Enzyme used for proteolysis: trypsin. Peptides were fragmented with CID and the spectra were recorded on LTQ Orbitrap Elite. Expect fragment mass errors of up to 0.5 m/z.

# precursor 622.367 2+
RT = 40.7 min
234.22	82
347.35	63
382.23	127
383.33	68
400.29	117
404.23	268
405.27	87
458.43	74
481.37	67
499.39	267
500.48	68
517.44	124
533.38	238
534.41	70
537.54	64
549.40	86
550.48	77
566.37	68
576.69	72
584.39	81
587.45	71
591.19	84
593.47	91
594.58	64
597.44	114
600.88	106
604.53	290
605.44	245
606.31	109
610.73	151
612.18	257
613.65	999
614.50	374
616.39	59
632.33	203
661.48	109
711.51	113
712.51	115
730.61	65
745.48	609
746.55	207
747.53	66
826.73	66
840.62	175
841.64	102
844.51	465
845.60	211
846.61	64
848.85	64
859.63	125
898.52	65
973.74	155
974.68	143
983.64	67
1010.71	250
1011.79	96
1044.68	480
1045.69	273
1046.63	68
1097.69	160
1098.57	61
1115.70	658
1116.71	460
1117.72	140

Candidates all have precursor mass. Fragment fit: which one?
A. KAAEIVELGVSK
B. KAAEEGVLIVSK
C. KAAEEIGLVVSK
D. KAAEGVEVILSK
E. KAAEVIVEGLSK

E
Count of matched b and y ions: 11 for A, 9 for B, 9 for C, 10 for D and 18 for E.

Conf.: 0.99
What each peak is: 613.65 p-H2O 2+ | 1115.70 y11 | 745.48 y7 | 1044.68 y10 | 844.51 y8 | 1116.71 y11 isotope | 1045.69 y10 isotope | 404.23 y4 | 499.39 b5 | 1010.71 b10 | 533.38 y5 | 845.60 y8 isotope | 746.55 y7 isotope | 632.33 y6 | 840.62 b8 | 1097.69 b11 | 973.74 y9 | 382.23 b4-H2O | 400.29 b4 | 711.51 b7 | 841.64 b8 isotope | 1011.79 b10 isotope | 405.27 y4 isotope | 549.40 b11 2+ or y11-H2O 2+ | 234.22 y2 | 534.41 y5 isotope | 500.48 b5 isotope | 481.37 b5-H2O | 826.73 y8-H2O | 347.35 y3 | 1098.57 b11 isotope